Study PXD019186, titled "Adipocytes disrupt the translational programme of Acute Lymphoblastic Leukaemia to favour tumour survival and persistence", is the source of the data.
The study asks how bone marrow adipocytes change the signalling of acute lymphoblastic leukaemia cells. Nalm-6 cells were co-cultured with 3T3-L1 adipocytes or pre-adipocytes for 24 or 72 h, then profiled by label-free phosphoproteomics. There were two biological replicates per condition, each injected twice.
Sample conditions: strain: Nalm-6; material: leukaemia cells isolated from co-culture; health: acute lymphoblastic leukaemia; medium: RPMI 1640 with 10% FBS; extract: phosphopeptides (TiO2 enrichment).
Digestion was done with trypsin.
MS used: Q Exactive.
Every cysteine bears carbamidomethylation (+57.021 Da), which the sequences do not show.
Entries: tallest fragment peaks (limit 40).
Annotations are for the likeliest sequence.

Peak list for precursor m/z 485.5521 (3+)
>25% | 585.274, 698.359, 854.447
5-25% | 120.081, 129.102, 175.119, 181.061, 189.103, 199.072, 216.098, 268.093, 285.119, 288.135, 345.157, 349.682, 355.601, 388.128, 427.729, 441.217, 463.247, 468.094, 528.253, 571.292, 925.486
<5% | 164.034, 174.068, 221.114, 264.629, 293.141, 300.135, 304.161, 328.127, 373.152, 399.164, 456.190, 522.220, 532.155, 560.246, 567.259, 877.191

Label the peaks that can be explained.
y1: 175.119
y2: 304.161
y3: 441.217
y3 2+: 221.114
y4: 528.253
y4 2+: 264.629
y5: 585.274
y5 2+: 293.141
y6: 698.359
y6 2+: 349.682
y8: 854.447
y8 2+: 427.729
y9: 925.486
y9 2+: 463.247
b2: 216.098
y5-H2O: 567.259
y11-H3PO4 2+: 571.292
b2-NH3: 199.072
b3-H3PO4: 285.119
b6-H3PO4: 560.246
immonium F: 120.081

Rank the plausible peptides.
SQS[Phospho]FAGVLGSHER (confident)

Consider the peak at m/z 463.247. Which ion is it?
It is y9 2+ at m/z 463.247: the last 9 residues (AGVLGSHER), charge 2+.

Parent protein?
Rho family-interacting cell polarization regulator 1 (RIPOR1, Q6ZS17), residues 20 to 32.

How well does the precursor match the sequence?
Calculation gives m/z 485.5523, hence an error of -0.4 ppm.

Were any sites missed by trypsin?
No.